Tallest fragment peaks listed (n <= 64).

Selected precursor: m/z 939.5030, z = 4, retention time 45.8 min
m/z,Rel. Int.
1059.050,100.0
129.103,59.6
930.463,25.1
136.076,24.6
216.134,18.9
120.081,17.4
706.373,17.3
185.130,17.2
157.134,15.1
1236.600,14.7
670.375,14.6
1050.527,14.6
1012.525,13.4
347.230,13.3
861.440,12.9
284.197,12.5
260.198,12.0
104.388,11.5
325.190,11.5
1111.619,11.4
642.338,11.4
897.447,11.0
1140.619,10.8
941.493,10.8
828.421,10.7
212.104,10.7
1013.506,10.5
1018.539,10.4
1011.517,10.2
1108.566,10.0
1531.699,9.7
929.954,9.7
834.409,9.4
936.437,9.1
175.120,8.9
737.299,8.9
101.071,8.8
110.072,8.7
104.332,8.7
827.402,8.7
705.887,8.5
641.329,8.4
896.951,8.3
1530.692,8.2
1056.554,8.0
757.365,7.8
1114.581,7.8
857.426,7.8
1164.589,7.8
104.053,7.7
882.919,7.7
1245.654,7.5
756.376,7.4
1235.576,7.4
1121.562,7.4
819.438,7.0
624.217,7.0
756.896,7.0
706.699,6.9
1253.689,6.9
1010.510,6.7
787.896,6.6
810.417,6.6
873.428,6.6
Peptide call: ALVMKPIETQLDAQVPNLAFAEENIAIKDDLMGR via the M+1 peak
Estimated probability: 0.90
PTMs: none | Molecular formula: C165H273N43O52S2 | Theoretical neutral mass: 3752.9481 Da | Explained intensity: 49% | Source protein: Pyruvate:ferredoxin oxidoreductase (poR, Q726T1) | Observed mass: 3753.983 Da (M+1 peak) | Stretches of unproven order: A1-L2, M4-Q10, L11-D12, N17-L18, A21-E23, N24-I25, A26-I27, K28-G33
Interpreted peaks: 1059.050 = y(19)++; 930.463 = y(8)-NH3; 120.081 = imm. F; 706.373 = y(19)+++; 185.130 = b(2); 157.134 = a(2); 670.375 = b(12)++; 1050.527 = y(19)-NH3++; 861.440 = y(15)++; 284.197 = b(3); 325.190 = int. QVP; 1111.619 = b(10); 897.447 = y(16)++ M+1; 212.104 = int. PN; 1018.539 = y(9); 1108.566 = y(20)++; 834.409 = y(7); 175.120 = y(1); 101.071 = imm. Q; 705.887 = b(13)++; 896.951 = y(16)++; 1114.581 = y(10)-NH3; 104.053 = imm. M; 1245.654 = y(11); 819.438 = b(15)++; 1010.510 = y(18)++; 787.896 = y(14)++

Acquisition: Organisms in this study: Nitratidesulfovibrio vulgaris str. Hildenborough and Methanococcus maripaludis S2. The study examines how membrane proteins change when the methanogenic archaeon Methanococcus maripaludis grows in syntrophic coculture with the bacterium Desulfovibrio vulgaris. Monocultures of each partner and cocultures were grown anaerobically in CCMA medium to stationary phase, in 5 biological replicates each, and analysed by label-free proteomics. Sample details: material: whole cells; medium: CCMA medium, anaerobic, 37 °C; time: stationary phase. The sample was digested using trypsin. Spectra were acquired by HCD fragmentation; the instrument was Orbitrap Exploris 480.